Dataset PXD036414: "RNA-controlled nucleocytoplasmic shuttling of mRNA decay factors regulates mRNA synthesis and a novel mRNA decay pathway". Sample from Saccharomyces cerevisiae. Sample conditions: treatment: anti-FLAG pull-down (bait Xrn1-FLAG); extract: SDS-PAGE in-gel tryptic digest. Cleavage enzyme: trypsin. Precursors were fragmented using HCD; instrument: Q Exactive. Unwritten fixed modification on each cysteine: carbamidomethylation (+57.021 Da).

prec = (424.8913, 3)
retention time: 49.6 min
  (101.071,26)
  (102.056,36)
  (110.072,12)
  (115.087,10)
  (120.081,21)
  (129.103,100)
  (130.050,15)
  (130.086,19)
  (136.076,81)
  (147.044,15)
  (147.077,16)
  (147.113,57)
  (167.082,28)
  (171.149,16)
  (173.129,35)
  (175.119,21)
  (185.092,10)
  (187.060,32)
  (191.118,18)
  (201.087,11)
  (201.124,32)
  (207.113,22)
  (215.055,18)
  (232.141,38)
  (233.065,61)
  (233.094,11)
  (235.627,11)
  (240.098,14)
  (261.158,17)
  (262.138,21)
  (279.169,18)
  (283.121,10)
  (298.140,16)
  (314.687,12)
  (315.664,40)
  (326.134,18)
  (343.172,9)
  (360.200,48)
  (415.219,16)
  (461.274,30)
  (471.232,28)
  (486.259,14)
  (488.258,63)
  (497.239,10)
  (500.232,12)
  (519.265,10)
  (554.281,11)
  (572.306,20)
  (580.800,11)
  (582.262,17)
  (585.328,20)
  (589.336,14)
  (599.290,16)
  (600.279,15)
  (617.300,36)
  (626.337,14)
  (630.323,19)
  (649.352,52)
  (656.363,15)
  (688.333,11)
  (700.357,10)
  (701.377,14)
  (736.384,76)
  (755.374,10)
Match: LKEDVAEQQGR, 99%
Molecular formula: C52H89N17O20
Theoretical neutral mass: 1271.6470 Da
Precursor error: +4.0 ppm
Explained intensity: 26%
Bond coverage: 7 of 10
Fragment annotation: imm(Q) at 101.07, imm(E) at 102.06, y1 at 175.12, y2 at 232.14, y3-NH3 at 343.17, y3 at 360.20, y4-NH3 at 471.23, b4 at 486.26, y4 at 488.26, b5 at 585.33, y5-H2O at 599.29, y5-NH3 at 600.28, y5 at 617.30, b6 at 656.36, y6 at 688.33